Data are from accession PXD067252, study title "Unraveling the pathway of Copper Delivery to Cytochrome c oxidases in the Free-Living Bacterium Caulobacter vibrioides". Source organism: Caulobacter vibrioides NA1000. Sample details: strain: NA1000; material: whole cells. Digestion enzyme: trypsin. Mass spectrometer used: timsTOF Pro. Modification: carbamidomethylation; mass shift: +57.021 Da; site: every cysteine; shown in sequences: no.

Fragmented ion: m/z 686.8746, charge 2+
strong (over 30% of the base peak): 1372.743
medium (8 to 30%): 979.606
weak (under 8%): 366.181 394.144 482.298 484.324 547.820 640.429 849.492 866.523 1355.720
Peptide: MFDLPERPVLR
Conf.: almost certain, 99%
Elemental formula: C62H101N17O16S
Error: +1.0 ppm
Explained intensity: 97%
Protein: Dimethylallyltransferase/geranyltranstransferase (CCNA_02150, A0A0H3C9P5)
Order not shown by the fragments: M1-F2, P5-E6, P8-R11
Labelled peaks:
m/z 484.324: y4
m/z 640.429: y5 +R
m/z 866.523: y7 +PE
m/z 979.606: y8 +L
m/z 547.820: y9^2 +D
m/z 394.144: b3 +MFD
m/z 849.492: y7-17
m/z 1372.743: precursor